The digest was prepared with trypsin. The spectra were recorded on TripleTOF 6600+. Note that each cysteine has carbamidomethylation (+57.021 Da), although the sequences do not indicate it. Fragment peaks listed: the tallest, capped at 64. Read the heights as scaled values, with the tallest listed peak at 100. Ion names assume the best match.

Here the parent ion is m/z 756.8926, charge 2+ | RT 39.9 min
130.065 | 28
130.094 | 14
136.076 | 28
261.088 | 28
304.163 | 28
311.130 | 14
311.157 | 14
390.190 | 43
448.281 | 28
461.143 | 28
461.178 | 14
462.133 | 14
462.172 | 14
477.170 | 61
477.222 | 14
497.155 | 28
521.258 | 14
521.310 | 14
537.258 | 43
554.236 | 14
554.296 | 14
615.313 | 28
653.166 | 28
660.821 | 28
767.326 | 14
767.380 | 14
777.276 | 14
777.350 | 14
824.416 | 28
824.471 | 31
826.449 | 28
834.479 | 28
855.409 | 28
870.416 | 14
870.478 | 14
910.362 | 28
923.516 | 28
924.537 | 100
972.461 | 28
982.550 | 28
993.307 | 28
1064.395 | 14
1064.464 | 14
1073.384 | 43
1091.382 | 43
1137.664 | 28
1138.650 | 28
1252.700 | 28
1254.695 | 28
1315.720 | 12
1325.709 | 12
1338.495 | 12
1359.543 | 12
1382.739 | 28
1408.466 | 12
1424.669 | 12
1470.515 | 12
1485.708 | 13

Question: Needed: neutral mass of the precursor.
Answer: (m/z − 1.00728) × 2 = 1511.771 Da.

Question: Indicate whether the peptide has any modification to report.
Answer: Modifications to report: none.

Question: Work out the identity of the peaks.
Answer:
y_2 +ER: 304.163
y_6: 824.471
y_7 +V: 923.516
y_9 +TI: 1137.664
y_10 +D: 1252.700
b_2 +ME: 261.088
b_4 +DT: 477.170

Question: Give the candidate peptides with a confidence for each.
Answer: MEDTIVFFLIER 0.99

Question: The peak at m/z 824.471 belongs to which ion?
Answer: The annotation at m/z 824.471 is y_6, which stands for the last 6 residues (FFLIER), charge 1+.

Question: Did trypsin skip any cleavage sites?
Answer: Missed sites: 0.